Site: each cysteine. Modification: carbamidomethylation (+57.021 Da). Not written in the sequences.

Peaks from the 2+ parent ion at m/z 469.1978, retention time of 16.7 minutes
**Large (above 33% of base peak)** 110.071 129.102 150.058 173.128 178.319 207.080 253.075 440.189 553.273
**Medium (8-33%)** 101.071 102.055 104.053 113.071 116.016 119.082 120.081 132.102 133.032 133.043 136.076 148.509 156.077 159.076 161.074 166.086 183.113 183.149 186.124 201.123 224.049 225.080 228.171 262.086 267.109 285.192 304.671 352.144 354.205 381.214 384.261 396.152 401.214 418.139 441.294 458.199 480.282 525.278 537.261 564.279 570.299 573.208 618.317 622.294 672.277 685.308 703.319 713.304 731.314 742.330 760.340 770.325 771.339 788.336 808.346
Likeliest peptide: EGDRLCGM
Certainty: high, 99%
Molecular formula: C35H60N12O14S2
Cleavages seen: 4 of 7
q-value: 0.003
Protein match: IgGFc-binding protein (FCGBP, Q9Y6R7)
Organism: Homo sapiens
Observed mass: 936.381 Da
Termini: one end was not made by the enzyme
Order not shown by the fragments: G2-R4, L5-C6
Peak annotations: a(1) (102.055) | immonium M (104.053) | immonium C(cam) (133.043) | y(1) (150.058) | a(2) (159.076) | y(2) (207.080) | b(4)-H2O (440.189) | b(4) (458.199) | b(5)-H2O (553.273) | a(6) (703.319) | b(6)-H2O (713.304) | b(6) (731.314) | a(7) (760.340) | b(7)-H2O (770.325) | b(7) (788.336) | y(7) (808.346)

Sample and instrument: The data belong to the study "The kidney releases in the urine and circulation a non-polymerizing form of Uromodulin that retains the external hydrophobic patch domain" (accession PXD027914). The specimen is from Homo sapiens. Sample details: method: Orbitrap Fusion Lumos, chymotrypsin digest, EThcD. Peptides were produced with chymotrypsin as the protease. MS2 fragmentation method: HCD.